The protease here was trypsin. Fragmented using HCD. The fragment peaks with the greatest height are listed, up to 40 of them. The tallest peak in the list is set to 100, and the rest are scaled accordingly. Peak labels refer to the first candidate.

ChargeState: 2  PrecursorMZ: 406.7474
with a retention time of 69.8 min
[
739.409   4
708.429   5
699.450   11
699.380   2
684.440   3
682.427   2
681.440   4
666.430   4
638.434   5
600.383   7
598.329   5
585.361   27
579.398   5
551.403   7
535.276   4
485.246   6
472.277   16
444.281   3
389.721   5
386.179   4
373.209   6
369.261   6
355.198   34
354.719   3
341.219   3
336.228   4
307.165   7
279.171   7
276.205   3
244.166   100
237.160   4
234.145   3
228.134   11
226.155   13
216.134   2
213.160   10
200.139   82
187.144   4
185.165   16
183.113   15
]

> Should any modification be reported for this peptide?
None to report.

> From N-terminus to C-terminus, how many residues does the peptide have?
It has 7 residues.

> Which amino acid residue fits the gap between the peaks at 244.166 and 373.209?
A gap of 129.043 fits glutamate (E), residue mass 129.043.

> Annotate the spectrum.
y2 (244.166) | y3 (373.209) | y4 (472.277) | y5 (585.361) | b2 (228.134) | b3 (341.219) | y2-H2O (226.155) | y3-H2O (355.198) | a2 (200.139) | internal-LV-CO (185.165) | internal-LV (213.160)

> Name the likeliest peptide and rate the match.
#1 NILVEPK (very high, 99%)

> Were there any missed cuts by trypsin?
Missed cleavages: none.